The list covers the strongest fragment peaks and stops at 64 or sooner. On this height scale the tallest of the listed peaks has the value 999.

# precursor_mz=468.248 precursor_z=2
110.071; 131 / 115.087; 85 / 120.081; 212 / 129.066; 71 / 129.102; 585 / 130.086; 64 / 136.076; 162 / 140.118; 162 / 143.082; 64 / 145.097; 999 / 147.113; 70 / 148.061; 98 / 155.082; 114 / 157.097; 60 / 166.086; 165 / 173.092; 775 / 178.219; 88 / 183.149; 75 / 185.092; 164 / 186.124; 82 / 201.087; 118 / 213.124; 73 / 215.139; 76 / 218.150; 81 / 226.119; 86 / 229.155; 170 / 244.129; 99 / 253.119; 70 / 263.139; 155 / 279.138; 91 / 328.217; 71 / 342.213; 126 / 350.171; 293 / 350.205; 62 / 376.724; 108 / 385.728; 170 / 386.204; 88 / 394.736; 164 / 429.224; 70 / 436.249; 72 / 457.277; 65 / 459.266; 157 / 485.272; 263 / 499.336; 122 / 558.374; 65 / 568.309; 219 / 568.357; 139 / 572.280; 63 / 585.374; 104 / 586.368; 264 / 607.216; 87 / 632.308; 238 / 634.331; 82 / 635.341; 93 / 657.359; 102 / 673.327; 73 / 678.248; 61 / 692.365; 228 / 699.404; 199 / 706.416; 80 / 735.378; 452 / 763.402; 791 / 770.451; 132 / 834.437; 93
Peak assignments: y2 at 279.138 | y5 at 635.341 | y6 at 692.365 | y7 at 763.402 | y8 at 834.437 | b2 at 173.092 | b3 at 244.129 | b7 at 657.359 | y2-CH4SO at 215.139 | y7-CH4SO at 699.404 | b2-H2O at 155.082 | b3-H2O at 226.119 | a2 at 145.097 | prec-CH4SO 2+ at 436.249 | int(AGKE) at 386.204
ID: TAAGKEVM(+15.99)L
How sure: 99%
Mods: oxidation on M8; Chemical formula: C39H70N10O14S; Matched intensity: 37%; Order not shown by the fragments: K5-V7, M8-L9

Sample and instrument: Derived from Homo sapiens. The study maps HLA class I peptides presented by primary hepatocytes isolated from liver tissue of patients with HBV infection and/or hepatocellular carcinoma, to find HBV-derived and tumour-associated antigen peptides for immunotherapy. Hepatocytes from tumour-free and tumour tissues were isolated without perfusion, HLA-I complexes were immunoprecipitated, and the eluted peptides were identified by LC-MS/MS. No protease was used to prepare these peptides. Spectra from Orbitrap Fusion Lumos, fragmentation method HCD.